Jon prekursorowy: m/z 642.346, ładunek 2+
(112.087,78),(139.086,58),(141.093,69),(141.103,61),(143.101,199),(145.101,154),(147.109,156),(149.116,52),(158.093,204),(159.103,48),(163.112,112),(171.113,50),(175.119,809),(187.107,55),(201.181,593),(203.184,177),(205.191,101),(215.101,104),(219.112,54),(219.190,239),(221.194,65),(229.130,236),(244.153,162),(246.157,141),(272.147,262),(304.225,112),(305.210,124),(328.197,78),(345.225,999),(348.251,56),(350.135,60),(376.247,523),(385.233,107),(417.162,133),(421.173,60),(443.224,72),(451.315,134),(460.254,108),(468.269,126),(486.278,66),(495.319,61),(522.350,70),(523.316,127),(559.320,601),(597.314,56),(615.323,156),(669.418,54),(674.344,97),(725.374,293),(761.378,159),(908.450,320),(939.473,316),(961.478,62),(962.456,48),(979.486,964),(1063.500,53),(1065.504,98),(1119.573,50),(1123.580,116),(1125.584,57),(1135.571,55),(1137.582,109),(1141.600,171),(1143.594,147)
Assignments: y1 at 175.119, y2 at 246.157, y3 at 345.225, y4 at 460.254, y5 at 559.320, y6 at 674.344, y7 at 761.378, y8 at 908.450, b1 at 376.247, b2 at 523.316, b4 at 725.374, b6 at 939.473, y1-17 at 158.093, y2-17 at 229.130, y3-17 at 328.197, y4-17 at 443.224, a1 at 348.251, a2 at 495.319, int. VA at 171.113, int. DV-28 at 187.107, int. DV at 215.101, int. FSD at 350.135, int. SDVD at 417.162, immonium R-17 at 112.087
Leading candidate: [iTRAQ8plex]-AFSDVDVAR 0.99
Modified residues: an iTRAQ 8-plex tag on the N-terminus; Chemical formula: C49[13C]7H90N15[15N]O18; Calculated mass: 1282.6824 Da; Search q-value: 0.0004; Observed mass: 1282.677 Da; Residues whose order the peaks leave open: none

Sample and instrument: This one is from Capra hircus. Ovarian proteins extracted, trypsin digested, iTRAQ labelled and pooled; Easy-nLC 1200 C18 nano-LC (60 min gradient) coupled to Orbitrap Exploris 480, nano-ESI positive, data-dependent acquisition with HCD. Sample conditions: strain: Anhui white goat; material: ovary; itraq mix: prepubertal and pubertal ovaries. The digest was prepared with trypsin.